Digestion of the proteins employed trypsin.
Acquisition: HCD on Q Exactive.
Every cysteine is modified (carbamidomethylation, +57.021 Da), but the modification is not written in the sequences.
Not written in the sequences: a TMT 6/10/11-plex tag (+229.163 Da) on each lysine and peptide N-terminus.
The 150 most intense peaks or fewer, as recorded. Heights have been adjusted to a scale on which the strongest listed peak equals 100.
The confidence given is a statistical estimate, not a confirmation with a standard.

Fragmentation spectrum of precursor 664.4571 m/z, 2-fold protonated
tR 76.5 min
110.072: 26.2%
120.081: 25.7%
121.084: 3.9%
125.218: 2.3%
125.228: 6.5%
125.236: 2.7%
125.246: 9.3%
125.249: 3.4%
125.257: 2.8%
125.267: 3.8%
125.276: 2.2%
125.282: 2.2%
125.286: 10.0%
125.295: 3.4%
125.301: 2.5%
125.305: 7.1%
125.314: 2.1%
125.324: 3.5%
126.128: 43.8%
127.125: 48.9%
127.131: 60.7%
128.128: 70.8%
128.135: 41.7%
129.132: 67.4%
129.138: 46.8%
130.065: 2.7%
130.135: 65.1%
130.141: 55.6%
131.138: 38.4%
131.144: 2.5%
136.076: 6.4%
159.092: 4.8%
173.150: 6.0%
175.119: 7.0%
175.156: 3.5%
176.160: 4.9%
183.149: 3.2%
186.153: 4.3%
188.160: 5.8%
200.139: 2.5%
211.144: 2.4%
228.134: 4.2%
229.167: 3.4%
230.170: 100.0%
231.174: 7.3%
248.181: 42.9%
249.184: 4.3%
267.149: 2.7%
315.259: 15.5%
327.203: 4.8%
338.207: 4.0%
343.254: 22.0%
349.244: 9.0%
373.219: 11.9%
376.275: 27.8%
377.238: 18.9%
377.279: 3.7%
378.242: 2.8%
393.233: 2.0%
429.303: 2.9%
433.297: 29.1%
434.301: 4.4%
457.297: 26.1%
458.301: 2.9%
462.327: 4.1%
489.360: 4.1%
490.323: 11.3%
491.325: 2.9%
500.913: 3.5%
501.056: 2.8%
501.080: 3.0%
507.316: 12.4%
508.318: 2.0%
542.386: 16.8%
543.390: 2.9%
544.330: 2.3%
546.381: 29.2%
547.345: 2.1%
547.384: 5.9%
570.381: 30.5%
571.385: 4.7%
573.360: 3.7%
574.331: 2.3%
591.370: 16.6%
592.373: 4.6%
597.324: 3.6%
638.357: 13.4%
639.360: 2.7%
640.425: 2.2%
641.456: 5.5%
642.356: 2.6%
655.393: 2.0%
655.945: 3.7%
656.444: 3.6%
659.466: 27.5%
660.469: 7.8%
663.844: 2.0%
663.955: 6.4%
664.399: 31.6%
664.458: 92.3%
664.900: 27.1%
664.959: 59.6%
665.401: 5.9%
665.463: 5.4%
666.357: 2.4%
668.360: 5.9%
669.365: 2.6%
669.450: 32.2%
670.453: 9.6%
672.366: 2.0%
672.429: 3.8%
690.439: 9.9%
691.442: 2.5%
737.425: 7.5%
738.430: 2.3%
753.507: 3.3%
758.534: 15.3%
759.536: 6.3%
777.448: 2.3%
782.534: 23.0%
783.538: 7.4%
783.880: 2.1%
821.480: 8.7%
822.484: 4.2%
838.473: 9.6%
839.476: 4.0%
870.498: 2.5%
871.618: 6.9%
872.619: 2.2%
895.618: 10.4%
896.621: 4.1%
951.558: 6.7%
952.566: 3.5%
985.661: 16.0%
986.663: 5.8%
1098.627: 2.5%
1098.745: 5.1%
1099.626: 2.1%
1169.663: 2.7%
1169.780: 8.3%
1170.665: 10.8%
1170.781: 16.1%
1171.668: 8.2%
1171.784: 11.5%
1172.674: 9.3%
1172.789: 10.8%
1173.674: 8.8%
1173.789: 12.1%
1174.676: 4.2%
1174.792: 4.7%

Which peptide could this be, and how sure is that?
INLVILGK
How sure: very strong

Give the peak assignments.
m/z 126.128: tag reporter
m/z 127.125: tag reporter
m/z 127.131: tag reporter
m/z 128.128: tag reporter
m/z 128.135: tag reporter
m/z 129.132: tag reporter
m/z 129.138: tag reporter
m/z 130.135: tag reporter
m/z 130.141: tag reporter
m/z 131.138: tag reporter
m/z 131.144: tag reporter
m/z 230.170: whole tag
m/z 231.174: whole tag isotope
m/z 315.259: a1
m/z 327.203: internal NLV
m/z 343.254: b1
m/z 376.275: y1
m/z 377.279: y1 isotope
m/z 429.303: a2
m/z 433.297: y2
m/z 434.301: y2 isotope
m/z 457.297: b2
m/z 458.301: b2 isotope
m/z 542.386: a3
m/z 543.390: a3 isotope
m/z 546.381: y3
m/z 547.384: y3 isotope
m/z 570.381: b3
m/z 571.385: b3 isotope
m/z 641.456: y4-H2O
m/z 655.945: parent-NH3++
m/z 656.444: parent-NH3++ isotope
m/z 659.466: y4
m/z 660.469: y4 isotope
m/z 664.458: parent++
m/z 664.959: parent++ isotope
m/z 665.463: parent++ 2nd isotope
m/z 669.450: b4
m/z 670.453: b4 isotope
m/z 758.534: y5
m/z 759.536: y5 isotope
m/z 782.534: b5
m/z 783.538: b5 isotope
m/z 871.618: y6
m/z 872.619: y6 isotope
m/z 895.618: b6
m/z 896.621: b6 isotope
m/z 985.661: y7
m/z 986.663: y7 isotope

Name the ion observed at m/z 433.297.
m/z 433.297, ion y2, the last 2 residues (GK), charge 1+.

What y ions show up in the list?
y1, y2, y3, y4, y5, y6 and y7.

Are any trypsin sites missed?
None present.